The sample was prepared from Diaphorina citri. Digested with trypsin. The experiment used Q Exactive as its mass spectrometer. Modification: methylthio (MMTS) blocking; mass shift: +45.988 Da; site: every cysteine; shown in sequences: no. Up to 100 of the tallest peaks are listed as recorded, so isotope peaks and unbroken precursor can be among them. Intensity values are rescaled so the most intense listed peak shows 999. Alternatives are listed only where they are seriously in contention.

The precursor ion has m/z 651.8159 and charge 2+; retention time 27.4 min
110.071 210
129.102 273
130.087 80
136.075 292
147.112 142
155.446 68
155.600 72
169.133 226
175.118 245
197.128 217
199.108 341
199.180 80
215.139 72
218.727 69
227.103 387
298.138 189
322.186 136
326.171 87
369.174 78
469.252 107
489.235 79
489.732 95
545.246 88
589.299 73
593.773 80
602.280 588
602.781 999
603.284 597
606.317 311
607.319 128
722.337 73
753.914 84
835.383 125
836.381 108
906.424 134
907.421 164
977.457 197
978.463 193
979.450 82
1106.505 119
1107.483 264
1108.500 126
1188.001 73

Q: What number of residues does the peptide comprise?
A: 11 amino acid residues.

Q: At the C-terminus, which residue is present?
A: Arginine, i.e. R.

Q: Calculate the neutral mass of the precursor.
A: A neutral mass of 1301.617 Da follows from (m/z − 1.00728) × 2.

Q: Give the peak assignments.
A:
| m/z | ion |
|---|---|
| 602.280 | y10²⁺ |
| 227.103 | int. PE |
| 199.108 | int. PE-CO |
| 606.317 | y4 |
| 175.118 | y1 |
| 169.133 | a2 |
| 197.128 | b2 |
| 110.071 | imm. H |
| 977.457 | y8 |
| 978.463 | y8 iso1 |
| 298.138 | int. PEA |
| 322.186 | y2 |
| 906.424 | y7 |
| 607.319 | y4 iso1 |
| 835.383 | y6 |
| 1106.505 | y9 |
| 836.381 | y6 iso1 |
| 469.252 | y3 |
| 489.732 | y8²⁺ iso1 |
| 545.246 | y9-NH3²⁺ |
| 326.171 | b3 |
| 593.773 | y10-NH3²⁺ |
| 489.235 | y8²⁺ |
| 369.174 | int. PEAA |

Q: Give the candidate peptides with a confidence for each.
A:
- VPEAANDHFFR: 99%

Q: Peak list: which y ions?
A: y1, y2, y3, y4, y6, y7, y8, y9 and y10.

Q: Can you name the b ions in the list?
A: b2 and b3.

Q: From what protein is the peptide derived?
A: Large ribosomal subunit protein eL6 (LOC103511780, A0A3Q0IY46), residues 143 to 153.